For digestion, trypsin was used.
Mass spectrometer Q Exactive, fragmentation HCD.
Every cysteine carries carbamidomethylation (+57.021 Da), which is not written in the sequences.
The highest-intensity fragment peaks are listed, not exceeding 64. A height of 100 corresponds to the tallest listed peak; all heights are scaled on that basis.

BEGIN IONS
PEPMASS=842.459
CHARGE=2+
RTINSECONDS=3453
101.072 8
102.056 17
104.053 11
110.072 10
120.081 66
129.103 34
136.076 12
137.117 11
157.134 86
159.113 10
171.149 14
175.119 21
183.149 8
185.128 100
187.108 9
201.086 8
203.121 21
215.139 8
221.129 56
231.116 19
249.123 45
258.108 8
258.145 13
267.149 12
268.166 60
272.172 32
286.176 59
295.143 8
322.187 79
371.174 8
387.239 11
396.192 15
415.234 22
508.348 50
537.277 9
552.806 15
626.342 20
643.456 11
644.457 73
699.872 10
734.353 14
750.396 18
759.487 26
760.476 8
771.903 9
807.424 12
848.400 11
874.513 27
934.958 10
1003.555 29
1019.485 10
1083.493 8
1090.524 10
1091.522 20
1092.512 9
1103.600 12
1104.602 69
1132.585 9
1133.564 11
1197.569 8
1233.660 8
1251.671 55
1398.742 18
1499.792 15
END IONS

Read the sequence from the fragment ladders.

The precursor's neutral mass is 1682.903 Da, given m/z 842.459 and charge 2+.

Here is the y series, read from the C-terminus and starting from water plus a proton (19.018):
y? 508.348: +489.330 = a gap, not read here
y? 644.457: +136.109 = K(+8.01)
y? 759.487: +115.030 = D
y? 874.513: +115.026 = D
y? 1003.555: +129.042 = E
y? 1104.602: +101.047 = T
y? 1251.671: +147.069 = F
y? 1398.742: +147.071 = F
Subtract the last y ion from the whole peptide (MH+): 285.17 = a gap, not read here

Start at 1.007 (a proton) and follow the b series from the N-terminus:
b2 185.128: +184.121 = a mass that would fit A + L/I
b3 286.176: +101.048 = T
b? 1499.792: +1213.616 = a gap, not read here
Step from the last b ion to MH+ less water: 166.11 = R(+10.01)

From b 1499.792, y 508.348 and the neutral mass: 323.22 = a gap, not read here

So far the sequence reads <gap 184.121>TFFTEDDK[Label:13C(6)15N(2)]<gap 323.22>R[Label:13C(6)15N(4)], with masses in place of the unread parts.

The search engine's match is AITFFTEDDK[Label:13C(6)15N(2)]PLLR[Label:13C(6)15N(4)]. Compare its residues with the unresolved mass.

184.121 = AI (calculated 184.121)
323.22 = PLL (calculated 323.221)
Whole peptide: calculated 1682.900 Da, measured 1682.903.

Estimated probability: 99%
Fragment ions:
* 185.128 = b2
* 157.134 = a2
* 644.457 = y5
* 1104.602 = y9
* 120.081 = Imm-F
* 268.166 = b3-18
* 286.176 = b3
* 221.129 = TF-28 internal
* 1251.671 = y10
* 508.348 = y4
* 249.123 = TF internal
* 1003.555 = y8
* 874.513 = y7
* 759.487 = y6
* 415.234 = b4-18
* 626.342 = y10^2+
* 1398.742 = y11
* 750.396 = b13^2+
* 102.056 = Imm-E
* 1499.792 = b13
* 552.806 = y9^2+
* 396.192 = TFF internal
* 267.149 = FF-28 internal
* 699.872 = y11^2+
* 215.139 = IT internal
* 295.143 = FF internal
* 1233.660 = y10-18